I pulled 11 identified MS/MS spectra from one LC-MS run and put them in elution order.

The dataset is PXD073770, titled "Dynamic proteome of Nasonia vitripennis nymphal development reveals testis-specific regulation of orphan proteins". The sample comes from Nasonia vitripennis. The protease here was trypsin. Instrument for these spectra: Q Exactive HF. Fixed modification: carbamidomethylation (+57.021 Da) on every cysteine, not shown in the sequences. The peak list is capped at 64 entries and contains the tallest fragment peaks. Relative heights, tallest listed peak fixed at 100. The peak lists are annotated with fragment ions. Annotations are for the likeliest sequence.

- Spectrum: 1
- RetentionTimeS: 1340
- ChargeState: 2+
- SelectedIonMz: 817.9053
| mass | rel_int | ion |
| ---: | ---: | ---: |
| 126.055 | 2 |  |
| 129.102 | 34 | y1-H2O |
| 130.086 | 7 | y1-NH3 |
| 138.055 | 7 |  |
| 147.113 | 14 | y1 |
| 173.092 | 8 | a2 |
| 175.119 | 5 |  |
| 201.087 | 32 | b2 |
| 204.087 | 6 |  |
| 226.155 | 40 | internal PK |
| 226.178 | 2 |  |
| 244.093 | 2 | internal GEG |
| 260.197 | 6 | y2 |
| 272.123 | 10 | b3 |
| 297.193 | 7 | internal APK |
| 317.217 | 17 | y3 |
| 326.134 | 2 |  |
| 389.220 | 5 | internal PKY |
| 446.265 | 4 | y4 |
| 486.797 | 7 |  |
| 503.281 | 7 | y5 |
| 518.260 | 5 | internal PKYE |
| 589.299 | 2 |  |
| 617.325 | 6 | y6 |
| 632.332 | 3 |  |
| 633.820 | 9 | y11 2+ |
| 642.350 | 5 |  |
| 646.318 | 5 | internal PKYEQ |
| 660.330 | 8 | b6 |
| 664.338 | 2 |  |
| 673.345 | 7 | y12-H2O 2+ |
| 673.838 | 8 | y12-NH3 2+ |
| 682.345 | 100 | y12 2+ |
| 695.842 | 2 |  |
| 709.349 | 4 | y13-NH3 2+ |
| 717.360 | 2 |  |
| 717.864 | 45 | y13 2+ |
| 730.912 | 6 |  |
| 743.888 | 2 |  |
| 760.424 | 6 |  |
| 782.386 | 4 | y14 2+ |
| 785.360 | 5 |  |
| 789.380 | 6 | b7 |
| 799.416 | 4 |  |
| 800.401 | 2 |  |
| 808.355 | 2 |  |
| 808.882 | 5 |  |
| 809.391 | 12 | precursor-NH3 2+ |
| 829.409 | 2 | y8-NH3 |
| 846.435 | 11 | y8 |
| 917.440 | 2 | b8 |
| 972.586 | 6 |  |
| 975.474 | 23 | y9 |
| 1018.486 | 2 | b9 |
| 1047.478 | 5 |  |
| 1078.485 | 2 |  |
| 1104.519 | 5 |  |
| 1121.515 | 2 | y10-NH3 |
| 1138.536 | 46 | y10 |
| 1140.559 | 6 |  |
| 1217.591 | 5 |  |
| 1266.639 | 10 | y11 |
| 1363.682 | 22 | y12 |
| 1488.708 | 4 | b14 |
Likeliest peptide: AEAPKYEQTNGEGLK (0.99)
Formula: C70H111N19O26
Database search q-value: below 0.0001

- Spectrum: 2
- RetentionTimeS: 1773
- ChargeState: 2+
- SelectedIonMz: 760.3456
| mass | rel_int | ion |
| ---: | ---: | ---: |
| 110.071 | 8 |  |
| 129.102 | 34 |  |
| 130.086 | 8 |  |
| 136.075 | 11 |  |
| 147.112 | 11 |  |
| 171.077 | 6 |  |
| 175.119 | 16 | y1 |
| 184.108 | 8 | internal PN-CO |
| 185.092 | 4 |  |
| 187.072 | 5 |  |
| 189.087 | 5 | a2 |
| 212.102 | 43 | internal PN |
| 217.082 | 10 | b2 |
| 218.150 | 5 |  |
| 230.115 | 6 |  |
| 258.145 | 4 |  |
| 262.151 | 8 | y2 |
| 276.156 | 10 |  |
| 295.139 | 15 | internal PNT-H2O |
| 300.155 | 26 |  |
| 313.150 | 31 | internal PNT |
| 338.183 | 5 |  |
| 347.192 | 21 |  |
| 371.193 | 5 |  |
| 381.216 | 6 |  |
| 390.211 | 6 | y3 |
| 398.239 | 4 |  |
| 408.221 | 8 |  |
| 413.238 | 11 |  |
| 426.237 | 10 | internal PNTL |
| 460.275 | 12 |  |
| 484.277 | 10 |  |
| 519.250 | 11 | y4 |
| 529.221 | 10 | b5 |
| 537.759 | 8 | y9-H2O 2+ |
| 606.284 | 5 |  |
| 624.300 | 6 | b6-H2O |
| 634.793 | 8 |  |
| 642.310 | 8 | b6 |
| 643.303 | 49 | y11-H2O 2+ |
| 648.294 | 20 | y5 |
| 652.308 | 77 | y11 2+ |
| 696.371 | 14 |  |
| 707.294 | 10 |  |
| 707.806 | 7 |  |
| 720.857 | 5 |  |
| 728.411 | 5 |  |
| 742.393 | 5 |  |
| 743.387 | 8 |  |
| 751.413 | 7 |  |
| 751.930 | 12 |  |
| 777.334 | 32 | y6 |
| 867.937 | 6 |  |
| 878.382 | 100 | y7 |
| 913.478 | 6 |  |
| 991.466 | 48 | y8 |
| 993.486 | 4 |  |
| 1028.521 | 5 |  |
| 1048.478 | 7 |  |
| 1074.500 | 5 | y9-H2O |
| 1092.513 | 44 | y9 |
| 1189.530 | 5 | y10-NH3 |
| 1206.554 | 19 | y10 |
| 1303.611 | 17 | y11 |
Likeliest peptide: TDPNTLTEEEQSR (0.99)
Formula: C60H98N18O28
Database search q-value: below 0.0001

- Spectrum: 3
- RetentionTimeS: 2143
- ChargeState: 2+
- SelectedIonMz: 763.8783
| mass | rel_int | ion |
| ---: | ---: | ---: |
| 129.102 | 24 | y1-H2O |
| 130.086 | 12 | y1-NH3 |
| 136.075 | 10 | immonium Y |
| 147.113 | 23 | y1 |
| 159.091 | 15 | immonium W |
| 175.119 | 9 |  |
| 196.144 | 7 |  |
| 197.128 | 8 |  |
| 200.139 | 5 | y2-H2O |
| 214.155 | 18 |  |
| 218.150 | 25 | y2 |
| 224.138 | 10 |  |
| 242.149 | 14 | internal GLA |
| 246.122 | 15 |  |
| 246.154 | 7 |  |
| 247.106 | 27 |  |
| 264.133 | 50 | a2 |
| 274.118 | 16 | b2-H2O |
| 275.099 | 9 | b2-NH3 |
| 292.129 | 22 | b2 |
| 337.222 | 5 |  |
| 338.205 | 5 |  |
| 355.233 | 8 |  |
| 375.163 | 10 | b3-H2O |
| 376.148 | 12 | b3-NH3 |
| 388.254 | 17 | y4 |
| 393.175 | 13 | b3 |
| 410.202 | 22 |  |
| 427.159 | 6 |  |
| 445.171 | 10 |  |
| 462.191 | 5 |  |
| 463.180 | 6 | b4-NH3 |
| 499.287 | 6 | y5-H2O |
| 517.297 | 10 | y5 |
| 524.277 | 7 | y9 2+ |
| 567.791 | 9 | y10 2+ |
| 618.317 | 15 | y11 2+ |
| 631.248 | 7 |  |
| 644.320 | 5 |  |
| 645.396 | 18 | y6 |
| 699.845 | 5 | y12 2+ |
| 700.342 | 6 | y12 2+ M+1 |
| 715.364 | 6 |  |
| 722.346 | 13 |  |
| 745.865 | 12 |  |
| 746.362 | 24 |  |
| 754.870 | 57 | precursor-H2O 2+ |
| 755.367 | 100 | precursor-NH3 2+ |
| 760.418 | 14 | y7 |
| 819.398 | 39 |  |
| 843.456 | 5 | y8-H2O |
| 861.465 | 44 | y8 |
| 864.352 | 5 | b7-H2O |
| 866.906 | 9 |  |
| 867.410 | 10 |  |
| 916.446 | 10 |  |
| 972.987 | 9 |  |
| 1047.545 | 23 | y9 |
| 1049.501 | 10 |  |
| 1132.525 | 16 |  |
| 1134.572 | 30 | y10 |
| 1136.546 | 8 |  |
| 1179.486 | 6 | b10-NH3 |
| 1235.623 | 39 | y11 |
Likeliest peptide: QYTSWTDKEGLAK (0.99)
Formula: C68H103N17O23
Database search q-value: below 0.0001

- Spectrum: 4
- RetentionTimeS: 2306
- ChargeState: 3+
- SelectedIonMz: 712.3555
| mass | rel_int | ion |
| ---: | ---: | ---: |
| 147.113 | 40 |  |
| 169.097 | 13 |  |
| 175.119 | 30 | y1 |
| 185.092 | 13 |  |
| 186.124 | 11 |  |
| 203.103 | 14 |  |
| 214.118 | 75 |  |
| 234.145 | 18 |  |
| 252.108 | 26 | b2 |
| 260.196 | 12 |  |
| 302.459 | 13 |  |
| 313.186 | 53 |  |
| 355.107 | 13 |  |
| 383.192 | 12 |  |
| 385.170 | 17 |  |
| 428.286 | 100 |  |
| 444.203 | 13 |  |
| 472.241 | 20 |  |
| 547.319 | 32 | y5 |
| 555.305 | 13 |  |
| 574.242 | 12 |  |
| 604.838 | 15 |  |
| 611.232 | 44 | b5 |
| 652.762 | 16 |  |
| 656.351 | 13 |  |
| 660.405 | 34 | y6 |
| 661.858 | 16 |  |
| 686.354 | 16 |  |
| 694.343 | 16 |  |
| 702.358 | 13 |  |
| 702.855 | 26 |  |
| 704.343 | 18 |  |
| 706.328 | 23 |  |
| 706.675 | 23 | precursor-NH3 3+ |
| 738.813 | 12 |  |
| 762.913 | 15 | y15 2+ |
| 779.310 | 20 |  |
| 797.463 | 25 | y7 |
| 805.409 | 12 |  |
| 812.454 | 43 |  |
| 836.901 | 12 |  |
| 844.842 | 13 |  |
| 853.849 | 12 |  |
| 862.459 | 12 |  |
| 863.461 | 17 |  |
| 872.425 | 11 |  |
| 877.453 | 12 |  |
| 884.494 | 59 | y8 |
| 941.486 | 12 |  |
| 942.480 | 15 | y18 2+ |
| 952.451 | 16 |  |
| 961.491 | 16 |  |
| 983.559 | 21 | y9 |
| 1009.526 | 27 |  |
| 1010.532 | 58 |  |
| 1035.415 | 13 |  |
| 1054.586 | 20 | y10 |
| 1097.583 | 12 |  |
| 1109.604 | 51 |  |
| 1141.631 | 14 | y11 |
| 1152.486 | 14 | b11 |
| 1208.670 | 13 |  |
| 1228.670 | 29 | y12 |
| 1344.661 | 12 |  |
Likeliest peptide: HNMNNPAQSSAVSHLATLSR (0.99)
Formula: C87H143N31O30S
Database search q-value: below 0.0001

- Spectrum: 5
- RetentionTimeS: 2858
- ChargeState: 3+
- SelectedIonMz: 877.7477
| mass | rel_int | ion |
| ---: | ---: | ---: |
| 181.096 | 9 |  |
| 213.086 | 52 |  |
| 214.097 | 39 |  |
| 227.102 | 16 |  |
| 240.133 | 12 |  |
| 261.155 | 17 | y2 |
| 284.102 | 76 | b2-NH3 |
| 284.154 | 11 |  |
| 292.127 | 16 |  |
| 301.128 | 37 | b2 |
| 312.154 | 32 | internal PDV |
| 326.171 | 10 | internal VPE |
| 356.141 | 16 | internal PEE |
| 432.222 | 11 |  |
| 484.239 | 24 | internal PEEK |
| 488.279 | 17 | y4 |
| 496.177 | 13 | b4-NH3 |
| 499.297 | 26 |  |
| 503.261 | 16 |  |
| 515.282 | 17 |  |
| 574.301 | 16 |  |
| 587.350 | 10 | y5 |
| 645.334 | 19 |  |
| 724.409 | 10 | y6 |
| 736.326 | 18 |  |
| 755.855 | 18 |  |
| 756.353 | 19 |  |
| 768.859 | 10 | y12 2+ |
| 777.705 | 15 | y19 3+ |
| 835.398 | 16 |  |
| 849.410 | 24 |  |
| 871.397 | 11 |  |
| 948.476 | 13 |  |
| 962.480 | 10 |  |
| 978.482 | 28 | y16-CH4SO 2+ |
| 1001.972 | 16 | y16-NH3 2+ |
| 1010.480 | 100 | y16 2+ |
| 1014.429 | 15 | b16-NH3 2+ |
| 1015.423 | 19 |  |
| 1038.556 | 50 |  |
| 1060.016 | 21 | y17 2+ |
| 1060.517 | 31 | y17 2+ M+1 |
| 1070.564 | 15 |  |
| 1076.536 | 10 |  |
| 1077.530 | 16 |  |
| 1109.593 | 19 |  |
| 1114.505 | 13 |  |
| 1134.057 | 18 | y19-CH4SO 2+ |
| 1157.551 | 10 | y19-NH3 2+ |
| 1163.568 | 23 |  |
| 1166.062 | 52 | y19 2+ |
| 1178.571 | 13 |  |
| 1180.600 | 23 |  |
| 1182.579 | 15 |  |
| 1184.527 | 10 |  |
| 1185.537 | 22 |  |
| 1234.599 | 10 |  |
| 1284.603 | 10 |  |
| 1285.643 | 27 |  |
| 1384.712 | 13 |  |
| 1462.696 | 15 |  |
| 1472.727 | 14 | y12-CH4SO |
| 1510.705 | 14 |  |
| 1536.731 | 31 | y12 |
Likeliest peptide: WNPDVPEEKPYM[Oxidation]QNYHVNLNK (0.90)
Formula: C118H171N31O36S
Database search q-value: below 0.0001
Further peaks fit a co-eluting peptide: FAAAAAAAAPAAAAAAPAAEK, charge 2, m/z 877.46; its peaks: b5 432.222, b6 503.261, y5 515.282, b8 645.334, y12 1038.556, y13 1109.593

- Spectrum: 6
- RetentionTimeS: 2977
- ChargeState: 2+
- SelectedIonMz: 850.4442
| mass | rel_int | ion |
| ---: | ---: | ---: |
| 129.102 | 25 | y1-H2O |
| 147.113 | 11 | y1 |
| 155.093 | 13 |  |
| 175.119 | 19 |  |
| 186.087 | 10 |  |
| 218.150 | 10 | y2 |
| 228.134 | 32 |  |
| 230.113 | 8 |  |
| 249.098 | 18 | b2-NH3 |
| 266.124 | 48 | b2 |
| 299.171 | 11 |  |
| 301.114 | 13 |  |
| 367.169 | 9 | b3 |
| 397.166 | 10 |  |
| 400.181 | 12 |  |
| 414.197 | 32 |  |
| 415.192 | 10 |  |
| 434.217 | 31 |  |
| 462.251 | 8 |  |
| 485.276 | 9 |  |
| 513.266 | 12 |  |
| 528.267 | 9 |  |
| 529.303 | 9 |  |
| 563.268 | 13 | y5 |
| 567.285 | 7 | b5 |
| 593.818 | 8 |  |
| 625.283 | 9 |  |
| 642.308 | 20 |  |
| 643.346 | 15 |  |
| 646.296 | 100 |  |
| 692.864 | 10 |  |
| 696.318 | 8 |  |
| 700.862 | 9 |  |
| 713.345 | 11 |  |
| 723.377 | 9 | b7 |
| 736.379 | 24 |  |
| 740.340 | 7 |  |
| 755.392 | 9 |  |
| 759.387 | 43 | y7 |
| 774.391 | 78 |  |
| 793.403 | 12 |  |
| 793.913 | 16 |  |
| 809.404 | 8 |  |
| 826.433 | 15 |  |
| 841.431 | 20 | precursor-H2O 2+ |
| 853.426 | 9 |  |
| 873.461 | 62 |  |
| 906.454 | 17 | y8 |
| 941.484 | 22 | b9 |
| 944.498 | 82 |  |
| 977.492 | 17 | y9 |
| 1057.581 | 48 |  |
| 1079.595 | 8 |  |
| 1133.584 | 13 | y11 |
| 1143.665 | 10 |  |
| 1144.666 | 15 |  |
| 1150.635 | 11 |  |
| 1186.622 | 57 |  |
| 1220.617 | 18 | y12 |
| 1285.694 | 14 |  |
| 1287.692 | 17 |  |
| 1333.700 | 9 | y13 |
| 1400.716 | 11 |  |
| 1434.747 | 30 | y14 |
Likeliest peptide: HQTLSGVAFPVTDEAK (0.90)
Formula: C75H118N20O25
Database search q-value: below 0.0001
Further peaks fit a co-eluting peptide: LNADVELAVKPDCVR, charge 2, m/z 849.95; its peaks: y1 175.119, b2 228.134, b3 299.171, b4 414.197, y3 434.217, b5 513.266, b6 642.308, y5 646.296, b7 755.392, y6 774.391, b8 826.433, y7 873.461, y8 944.498, y9 1057.581, y10 1186.622, y11 1285.694, y12 1400.716

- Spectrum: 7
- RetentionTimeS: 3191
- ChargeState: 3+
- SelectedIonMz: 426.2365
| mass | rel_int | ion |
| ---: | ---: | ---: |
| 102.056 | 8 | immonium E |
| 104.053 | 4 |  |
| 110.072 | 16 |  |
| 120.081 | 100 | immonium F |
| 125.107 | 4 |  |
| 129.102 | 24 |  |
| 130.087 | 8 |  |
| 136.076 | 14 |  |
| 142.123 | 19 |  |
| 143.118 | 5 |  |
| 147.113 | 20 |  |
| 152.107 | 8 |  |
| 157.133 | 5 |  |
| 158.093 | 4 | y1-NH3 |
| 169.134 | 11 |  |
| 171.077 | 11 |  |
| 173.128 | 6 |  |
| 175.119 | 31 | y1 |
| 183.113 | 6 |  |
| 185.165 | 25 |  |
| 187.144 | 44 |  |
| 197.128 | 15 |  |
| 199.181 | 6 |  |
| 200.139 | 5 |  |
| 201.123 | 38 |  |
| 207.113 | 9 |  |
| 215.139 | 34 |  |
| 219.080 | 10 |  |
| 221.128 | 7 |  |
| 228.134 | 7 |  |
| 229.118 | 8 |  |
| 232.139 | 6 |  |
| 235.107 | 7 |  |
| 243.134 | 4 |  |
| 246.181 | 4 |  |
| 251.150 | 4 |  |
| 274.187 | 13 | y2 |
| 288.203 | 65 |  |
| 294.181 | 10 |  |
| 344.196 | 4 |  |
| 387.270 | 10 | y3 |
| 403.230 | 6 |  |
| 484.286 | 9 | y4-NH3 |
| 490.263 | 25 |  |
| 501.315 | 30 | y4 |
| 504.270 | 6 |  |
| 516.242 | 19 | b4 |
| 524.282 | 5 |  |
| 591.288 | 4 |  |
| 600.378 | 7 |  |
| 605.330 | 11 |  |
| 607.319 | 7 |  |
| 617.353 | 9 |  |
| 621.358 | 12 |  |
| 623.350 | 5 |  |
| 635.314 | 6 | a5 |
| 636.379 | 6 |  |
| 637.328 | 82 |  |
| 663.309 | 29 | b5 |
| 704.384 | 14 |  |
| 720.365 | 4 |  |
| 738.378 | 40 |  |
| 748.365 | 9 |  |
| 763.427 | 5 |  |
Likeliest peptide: TREEFLNLVR (0.99)
Formula: C56H93N17O17
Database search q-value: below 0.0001

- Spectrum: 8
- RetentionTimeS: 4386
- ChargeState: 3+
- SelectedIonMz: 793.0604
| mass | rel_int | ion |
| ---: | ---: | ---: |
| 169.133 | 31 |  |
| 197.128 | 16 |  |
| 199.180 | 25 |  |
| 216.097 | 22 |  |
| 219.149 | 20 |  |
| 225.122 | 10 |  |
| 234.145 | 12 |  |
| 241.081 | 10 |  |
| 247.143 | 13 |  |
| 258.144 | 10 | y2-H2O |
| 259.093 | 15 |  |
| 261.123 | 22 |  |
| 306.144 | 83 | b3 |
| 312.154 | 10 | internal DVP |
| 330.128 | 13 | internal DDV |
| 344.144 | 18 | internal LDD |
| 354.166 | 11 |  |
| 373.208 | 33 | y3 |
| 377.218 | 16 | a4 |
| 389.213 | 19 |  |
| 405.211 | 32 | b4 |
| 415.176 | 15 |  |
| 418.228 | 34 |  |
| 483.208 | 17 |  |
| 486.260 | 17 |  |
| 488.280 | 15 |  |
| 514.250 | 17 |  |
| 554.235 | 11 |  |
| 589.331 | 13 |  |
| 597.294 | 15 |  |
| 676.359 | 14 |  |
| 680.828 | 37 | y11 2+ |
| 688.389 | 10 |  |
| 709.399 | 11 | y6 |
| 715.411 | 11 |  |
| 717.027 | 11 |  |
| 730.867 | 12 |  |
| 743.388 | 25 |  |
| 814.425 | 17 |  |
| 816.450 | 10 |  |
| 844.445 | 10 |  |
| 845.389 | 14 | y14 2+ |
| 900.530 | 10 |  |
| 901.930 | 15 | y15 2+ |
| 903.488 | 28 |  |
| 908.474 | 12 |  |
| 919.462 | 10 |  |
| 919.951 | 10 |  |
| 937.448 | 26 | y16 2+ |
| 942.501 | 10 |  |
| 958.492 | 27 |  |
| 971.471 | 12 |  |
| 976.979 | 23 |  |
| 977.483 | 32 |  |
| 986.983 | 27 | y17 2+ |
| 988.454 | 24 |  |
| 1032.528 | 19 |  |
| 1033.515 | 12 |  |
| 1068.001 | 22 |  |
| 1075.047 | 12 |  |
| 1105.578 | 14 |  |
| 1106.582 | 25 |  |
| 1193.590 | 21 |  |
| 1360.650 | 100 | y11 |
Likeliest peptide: SAFVVALDDVPYEFDKAHPEK (0.90)
Formula: C110H161N25O34
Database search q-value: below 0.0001
Further peaks fit a co-eluting peptide: TNIQNLHSAVDLLNENIVNQK, charge 3, m/z 793.09; its peaks: b2 216.097, y3 389.213, y4 488.280, y6 715.411, y7 844.445, y8 958.492, b11 1193.590

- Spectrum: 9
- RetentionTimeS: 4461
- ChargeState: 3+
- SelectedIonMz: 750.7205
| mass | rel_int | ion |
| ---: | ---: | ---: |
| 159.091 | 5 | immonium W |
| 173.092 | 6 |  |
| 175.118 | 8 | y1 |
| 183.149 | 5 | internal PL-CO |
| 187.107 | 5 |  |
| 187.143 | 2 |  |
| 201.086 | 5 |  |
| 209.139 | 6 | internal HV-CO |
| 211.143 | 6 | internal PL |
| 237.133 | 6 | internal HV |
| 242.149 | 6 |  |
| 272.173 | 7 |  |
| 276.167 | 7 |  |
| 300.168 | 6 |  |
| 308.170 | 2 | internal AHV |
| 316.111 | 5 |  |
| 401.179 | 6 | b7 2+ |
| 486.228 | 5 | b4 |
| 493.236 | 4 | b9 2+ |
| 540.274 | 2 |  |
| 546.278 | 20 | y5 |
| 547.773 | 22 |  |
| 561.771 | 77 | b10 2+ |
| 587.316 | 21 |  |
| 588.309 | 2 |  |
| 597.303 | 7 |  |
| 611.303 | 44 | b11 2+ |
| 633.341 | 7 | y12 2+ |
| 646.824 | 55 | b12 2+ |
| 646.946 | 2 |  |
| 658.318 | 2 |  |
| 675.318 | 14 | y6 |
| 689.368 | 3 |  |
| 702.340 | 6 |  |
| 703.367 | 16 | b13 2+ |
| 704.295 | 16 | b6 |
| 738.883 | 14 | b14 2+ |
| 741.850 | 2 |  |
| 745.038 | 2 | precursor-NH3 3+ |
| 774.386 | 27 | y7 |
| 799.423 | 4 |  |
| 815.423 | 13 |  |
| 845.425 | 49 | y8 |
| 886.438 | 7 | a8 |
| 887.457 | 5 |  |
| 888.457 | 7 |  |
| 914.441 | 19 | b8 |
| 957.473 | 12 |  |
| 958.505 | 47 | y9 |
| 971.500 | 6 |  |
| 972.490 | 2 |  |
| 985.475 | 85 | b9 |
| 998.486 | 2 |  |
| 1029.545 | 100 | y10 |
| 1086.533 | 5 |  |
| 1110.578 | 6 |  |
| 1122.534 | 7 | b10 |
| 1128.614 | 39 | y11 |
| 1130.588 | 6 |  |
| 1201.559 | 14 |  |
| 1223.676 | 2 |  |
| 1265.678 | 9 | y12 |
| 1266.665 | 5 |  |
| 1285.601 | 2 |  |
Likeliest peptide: VRDDSMPLAHVAIAVEGAGWR (0.99)
Formula: C98H156N30O29S
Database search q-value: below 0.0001

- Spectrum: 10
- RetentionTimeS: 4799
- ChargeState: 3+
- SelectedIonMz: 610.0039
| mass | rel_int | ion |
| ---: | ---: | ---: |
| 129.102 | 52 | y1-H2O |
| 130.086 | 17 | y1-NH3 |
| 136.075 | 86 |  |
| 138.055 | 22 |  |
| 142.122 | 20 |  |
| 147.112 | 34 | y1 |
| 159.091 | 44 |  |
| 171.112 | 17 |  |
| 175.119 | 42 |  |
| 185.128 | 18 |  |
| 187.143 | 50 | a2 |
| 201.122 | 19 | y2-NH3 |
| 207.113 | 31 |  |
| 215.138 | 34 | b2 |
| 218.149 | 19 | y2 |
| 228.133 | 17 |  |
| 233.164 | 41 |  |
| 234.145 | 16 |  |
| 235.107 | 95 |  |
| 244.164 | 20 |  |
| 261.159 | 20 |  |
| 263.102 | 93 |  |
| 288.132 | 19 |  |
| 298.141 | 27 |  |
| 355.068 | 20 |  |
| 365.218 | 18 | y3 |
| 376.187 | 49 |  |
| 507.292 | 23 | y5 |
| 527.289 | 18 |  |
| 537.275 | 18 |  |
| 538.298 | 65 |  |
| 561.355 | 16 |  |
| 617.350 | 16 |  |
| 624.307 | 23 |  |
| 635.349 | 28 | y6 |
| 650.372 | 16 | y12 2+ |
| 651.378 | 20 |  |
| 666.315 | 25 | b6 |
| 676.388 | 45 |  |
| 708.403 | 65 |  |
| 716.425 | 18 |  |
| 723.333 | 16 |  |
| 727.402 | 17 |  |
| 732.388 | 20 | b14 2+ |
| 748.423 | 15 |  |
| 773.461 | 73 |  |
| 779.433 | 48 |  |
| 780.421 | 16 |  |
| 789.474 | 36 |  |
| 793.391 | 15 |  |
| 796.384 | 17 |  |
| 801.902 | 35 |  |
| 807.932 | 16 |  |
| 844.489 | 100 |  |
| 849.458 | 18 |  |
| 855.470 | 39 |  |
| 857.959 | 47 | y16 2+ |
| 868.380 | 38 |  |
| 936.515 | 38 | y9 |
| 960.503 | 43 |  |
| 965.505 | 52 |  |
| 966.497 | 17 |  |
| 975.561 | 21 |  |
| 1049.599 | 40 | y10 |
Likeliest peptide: ITEGQHLLSTLQAAFAK (0.99)
Formula: C82H134N22O25
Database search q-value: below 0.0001

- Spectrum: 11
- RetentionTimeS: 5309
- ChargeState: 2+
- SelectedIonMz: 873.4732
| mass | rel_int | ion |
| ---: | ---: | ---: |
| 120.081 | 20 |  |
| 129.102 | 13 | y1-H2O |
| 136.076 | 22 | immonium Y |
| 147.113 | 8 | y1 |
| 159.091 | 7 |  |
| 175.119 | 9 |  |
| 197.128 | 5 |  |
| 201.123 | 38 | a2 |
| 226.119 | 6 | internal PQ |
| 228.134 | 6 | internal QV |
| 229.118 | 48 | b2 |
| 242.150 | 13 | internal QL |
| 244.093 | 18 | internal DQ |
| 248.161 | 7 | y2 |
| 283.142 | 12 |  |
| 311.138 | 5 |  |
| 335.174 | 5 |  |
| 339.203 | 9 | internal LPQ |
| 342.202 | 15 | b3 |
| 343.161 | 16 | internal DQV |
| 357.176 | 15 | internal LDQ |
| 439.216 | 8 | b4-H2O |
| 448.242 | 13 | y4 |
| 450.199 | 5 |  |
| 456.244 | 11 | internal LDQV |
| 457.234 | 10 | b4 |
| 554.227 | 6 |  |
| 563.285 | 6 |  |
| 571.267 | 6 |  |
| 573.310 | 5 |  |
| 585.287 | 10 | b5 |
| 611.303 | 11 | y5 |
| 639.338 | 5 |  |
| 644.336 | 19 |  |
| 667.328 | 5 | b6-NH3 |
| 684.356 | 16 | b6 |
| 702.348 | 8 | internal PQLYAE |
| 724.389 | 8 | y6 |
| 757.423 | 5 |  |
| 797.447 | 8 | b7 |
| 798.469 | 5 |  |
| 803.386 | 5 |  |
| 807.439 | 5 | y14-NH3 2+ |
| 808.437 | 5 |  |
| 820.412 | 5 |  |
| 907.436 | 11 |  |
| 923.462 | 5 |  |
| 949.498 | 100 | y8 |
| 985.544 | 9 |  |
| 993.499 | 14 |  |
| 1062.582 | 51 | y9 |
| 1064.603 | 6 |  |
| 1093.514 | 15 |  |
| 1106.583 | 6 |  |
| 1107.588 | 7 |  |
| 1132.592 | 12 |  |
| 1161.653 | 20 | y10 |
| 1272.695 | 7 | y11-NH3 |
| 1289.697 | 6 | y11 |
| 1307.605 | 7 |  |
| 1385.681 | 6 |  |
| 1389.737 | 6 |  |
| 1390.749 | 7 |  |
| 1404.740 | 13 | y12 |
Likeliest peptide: DLLDQVLPQLYAETK (0.99)
Formula: C79H128N18O26
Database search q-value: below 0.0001